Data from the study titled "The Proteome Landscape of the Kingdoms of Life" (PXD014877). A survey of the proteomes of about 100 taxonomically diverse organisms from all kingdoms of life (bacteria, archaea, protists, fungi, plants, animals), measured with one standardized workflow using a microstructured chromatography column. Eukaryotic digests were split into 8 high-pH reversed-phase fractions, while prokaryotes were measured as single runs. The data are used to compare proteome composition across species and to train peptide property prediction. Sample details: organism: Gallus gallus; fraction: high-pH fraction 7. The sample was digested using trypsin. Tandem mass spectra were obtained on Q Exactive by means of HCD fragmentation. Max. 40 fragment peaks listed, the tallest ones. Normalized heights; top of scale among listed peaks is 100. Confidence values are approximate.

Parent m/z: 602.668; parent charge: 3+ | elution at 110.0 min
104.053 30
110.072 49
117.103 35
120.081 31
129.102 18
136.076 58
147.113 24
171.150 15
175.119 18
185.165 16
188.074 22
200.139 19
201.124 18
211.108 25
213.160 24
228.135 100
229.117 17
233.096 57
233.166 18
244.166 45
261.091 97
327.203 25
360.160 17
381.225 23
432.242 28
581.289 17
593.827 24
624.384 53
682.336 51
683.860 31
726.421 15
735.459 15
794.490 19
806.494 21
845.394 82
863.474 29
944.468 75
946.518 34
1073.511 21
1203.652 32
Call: VQVLYPDGQAQLIHPK [50%]; else VQVLYPDGQAQIIHPK [50%]
Neutral mass: 1804.982 Da
Assignments for the leading candidate: 110.072 = immonium H; 129.102 = y1-H2O; 136.076 = immonium Y; 147.113 = y1; 200.139 = a2; 211.108 = b2-NH3; 228.135 = b2; 244.166 = y2; 327.203 = b3; 381.225 = y3; 683.860 = y12++; 735.459 = y6; 806.494 = y7; 1203.652 = y11